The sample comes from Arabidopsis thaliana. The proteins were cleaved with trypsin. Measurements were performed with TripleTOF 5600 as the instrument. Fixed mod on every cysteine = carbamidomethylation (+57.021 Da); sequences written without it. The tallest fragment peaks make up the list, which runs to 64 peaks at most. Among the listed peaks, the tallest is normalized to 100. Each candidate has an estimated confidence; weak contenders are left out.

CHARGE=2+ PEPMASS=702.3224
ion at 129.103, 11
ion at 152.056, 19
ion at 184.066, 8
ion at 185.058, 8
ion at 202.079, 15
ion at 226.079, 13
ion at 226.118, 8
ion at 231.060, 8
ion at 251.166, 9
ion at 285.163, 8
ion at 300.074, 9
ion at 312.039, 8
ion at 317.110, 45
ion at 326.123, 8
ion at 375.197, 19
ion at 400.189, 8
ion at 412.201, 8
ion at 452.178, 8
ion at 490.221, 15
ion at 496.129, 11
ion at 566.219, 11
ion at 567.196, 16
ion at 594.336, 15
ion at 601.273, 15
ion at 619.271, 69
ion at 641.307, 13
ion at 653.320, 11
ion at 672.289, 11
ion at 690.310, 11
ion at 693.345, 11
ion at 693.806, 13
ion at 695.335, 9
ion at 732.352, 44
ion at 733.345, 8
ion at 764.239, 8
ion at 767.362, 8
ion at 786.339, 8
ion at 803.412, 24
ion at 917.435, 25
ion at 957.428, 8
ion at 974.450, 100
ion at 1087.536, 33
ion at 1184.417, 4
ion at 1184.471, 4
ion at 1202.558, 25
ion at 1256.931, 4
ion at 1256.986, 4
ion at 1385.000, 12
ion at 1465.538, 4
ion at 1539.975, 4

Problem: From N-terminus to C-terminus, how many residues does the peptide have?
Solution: The peptide has 13 residues.

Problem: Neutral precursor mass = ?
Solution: The expression (m/z − 1.00728) × 2 evaluates to 1402.630 Da.

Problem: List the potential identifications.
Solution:
#1 NSDLGNAIEDNNK 99%

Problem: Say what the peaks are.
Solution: 974.450 y9; 619.271 y5; 317.110 b3; 732.352 y6; 1087.536 y10; 917.435 y8; 1202.558 y11; 375.197 y3; 202.079 b2; 490.221 y4; 693.806 p-17(2+); 129.103 y1-18; 672.289 b7; 185.058 b2-17; 767.362 b8-18; 957.428 y9-17